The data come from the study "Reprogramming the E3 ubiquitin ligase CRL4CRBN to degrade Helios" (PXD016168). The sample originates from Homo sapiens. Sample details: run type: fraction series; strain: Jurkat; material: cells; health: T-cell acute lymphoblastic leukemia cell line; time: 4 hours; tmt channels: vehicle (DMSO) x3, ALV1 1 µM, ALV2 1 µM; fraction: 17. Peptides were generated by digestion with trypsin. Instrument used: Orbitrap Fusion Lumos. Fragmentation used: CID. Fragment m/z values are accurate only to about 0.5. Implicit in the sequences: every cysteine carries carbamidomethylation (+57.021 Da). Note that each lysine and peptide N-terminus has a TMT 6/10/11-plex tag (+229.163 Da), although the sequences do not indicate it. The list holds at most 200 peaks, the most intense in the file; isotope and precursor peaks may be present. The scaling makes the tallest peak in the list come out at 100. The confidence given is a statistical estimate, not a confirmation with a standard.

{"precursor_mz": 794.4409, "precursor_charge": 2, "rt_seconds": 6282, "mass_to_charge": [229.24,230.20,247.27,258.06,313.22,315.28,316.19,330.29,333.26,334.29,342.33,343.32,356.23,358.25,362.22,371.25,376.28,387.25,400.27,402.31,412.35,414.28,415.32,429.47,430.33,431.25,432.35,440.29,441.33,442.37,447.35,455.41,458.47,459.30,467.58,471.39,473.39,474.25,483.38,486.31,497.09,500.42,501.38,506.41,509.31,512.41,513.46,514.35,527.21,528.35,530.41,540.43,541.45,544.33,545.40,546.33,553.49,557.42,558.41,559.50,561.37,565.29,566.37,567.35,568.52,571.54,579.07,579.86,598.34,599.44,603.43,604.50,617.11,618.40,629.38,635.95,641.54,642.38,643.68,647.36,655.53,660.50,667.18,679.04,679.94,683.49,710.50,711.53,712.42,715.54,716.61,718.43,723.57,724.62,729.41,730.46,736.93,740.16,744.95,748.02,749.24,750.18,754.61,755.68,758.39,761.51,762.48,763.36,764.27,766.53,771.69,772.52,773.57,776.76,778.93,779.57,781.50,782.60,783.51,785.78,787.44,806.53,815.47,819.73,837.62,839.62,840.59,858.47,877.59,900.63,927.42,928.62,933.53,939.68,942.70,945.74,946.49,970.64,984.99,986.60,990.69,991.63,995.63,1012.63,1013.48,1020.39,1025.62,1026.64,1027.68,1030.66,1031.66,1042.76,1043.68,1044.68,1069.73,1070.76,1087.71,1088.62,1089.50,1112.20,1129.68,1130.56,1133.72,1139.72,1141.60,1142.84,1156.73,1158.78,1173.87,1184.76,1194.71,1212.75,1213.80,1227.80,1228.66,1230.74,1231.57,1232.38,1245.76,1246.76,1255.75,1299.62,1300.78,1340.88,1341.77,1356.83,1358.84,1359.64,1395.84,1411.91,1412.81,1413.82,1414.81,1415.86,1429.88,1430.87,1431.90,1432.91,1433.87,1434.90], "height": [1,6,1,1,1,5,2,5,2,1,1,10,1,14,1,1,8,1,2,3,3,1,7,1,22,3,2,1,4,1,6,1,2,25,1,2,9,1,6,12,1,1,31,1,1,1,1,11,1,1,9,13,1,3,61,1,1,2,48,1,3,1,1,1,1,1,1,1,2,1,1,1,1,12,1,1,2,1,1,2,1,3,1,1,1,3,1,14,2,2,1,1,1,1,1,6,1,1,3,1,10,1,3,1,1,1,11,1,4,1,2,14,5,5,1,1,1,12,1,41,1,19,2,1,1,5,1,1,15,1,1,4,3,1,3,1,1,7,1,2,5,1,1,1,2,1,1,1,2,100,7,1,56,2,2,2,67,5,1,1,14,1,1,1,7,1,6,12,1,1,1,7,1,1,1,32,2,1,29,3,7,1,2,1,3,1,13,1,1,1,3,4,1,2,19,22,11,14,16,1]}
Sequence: QTVPCLDIVTGR 99%
Mods: only the fixed ones
Formula: C65[13C]4H119N18[15N]O21S
Monoisotopic mass: 1586.8653 Da
Mass error: +1.2 ppm
Intensity explained: 43%
Cleavages seen: 10 of 11
Peak labels: [(1030.66, "y_9"), (545.40, "y_5"), (1043.68, "b_7"), (558.41, "b_3"), (785.78, "precursor-H2O^2+"), (1230.74, "y_11"), (459.30, "b_2"), (1129.68, "y_10"), (358.25, "b_1"), (540.43, "b_3-H2O"), (530.41, "a_3"), (1212.75, "y_11-H2O"), (1255.75, "b_9"), (415.32, "y_4-NH3"), (1031.66, "y_9 isotope"), (1156.73, "b_8"), (315.28, "y_3-H2O"), (330.29, "a_1"), (1413.82, "b_11"), (441.33, "b_2-H2O"), (928.62, "b_6"), (660.50, "y_6"), (933.53, "y_8"), (432.35, "y_4"), (815.47, "b_5"), (1231.57, "y_11 isotope"), (1044.68, "b_7 isotope"), (546.33, "y_5 isotope"), (1213.80, "y_11-H2O isotope"), (1414.81, "b_11 isotope"), (442.37, "b_2-H2O isotope"), (541.45, "b_3-H2O isotope"), (1130.56, "y_10 isotope"), (559.50, "b_3 isotope")]